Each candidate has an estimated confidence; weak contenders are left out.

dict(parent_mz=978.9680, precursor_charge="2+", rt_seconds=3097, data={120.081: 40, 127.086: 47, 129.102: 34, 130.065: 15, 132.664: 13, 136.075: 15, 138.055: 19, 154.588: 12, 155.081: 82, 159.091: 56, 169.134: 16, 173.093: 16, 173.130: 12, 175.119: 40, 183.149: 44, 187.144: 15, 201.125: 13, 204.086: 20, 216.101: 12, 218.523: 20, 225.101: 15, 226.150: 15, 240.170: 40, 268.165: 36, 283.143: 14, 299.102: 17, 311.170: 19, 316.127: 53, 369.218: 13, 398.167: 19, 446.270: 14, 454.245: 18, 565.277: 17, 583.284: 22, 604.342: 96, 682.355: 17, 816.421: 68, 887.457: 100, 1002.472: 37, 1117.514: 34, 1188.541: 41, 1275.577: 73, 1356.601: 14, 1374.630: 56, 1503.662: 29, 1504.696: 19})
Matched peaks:
- a2, 127.086
- b2, 155.081
- immonium W, 159.091
- internal TA, 173.093
- internal VT-CO, 173.130
- y1, 175.119
- internal VT, 201.125
- a3, 240.170
- b3, 268.165
- internal WE, 316.127
- y4, 446.270
- b4, 454.245
- b5-H2O, 565.277
- b5, 583.284
- y6, 604.342
- b6, 682.355
- y8, 816.421
- y9, 887.457
- y10, 1002.472
- y11, 1117.514
- y12, 1188.541
- y13, 1275.577
- y14, 1374.630
- y15, 1503.662
Plausible peptides:
1. GPIWEVSADDAPDSAVTAR (99%)
Formula: C84H129N23O31 | Calculated monoisotopic mass: 1955.9225 Da | Matched intensity: 71% | Backbone bonds with an ion: 13 of 18 | Measured neutral mass: 1955.921 Da | Peptide ends: one end was not made by the enzyme | Residues whose order the peaks leave open: G1-P2, P12-D13, S14-A15, V16-A18

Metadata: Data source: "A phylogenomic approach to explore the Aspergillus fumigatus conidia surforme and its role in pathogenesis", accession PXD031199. The sample: material: conidial surface peptides (trypsin shaving); medium: potato dextrose agar. Cleavage enzyme: trypsin. Acquisition was done on Q Exactive HF.